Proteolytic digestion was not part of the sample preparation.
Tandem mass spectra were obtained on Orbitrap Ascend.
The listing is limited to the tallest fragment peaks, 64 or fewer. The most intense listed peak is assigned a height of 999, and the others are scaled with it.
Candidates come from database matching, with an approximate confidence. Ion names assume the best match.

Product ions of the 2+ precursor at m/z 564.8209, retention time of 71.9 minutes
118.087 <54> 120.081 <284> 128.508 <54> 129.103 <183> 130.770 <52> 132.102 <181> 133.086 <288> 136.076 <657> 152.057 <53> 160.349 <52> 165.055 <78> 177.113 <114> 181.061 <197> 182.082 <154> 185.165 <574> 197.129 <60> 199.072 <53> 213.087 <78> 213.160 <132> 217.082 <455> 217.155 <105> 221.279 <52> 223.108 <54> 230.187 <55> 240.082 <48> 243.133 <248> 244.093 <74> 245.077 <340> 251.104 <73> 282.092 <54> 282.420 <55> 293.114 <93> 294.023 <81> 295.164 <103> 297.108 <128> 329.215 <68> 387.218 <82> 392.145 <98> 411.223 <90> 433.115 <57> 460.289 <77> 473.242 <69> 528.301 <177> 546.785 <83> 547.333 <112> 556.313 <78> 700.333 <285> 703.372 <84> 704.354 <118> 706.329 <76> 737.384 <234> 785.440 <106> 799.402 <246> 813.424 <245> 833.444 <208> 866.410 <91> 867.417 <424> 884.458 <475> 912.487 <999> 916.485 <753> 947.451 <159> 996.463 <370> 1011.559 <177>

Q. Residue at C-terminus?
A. Valine, symbol V.

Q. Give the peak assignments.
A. 118.087 y1 +V, 217.155 y2 +V, 528.301 y5 +PDV, 785.440 y7 +EK, 916.485 y8 +M, 213.160 b2 +VL, 473.242 b4 +ME, 813.424 b7 +KPD, 912.487 b8 +V, 1011.559 b9 +V, 185.165 a2, 556.313 precursor-NH3^2+, 411.223 internal PDVV

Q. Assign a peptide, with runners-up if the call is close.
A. VLMEKPDVVV
Estimated confidence: 0.99
Probable co-eluting peptide: DEFAKLQDY (2+), giving 182.082 y1, 245.077 b2, 297.108 y2, 392.145 b3, 737.384 y6, 884.458 y7, 947.451 b8